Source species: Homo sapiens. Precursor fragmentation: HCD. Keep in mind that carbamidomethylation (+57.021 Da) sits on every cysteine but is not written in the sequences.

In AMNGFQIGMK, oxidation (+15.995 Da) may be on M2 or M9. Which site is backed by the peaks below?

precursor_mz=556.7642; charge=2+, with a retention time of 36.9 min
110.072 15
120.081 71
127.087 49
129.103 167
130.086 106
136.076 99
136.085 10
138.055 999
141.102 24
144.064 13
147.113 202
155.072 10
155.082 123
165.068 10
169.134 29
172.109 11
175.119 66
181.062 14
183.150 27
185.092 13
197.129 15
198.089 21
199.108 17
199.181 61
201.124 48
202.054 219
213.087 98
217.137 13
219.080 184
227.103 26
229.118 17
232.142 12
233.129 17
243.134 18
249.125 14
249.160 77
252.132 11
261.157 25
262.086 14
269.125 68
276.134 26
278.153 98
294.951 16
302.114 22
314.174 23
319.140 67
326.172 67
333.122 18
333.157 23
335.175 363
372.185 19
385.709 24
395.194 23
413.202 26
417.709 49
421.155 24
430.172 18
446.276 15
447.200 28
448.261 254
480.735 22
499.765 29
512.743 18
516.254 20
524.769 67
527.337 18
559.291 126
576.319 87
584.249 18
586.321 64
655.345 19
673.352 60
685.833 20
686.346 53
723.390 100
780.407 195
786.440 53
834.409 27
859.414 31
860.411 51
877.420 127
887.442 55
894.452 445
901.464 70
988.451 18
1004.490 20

Compatible with y3+ at 335.175, y4+ at 448.261 and y8+ at 894.452: M2. Not compatible: M9. Site: M2. Peptide: AM(+15.99)NGFQIGMK.

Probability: 0.99
Fragment annotation:
- 147.113: y1+
- 278.153: y2+
- 335.175: y3+
- 448.261: y4+
- 576.319: y5+
- 723.390: y6+
- 780.407: y7+
- 894.452: y8+
- 219.080: b2+
- 333.122: b3+
- 129.103: y1-H2O+
- 130.086: y1-NH3+
- 559.291: y5-NH3+
- 877.420: y8-NH3+
- 155.082: b2-CH4SO+
- 269.125: b3-CH4SO+
- 524.769: precursor-CH4SO++
- 319.140: NGF internal
- 333.157: GFQ internal
- 447.200: NGFQ internal
- 120.081: imm F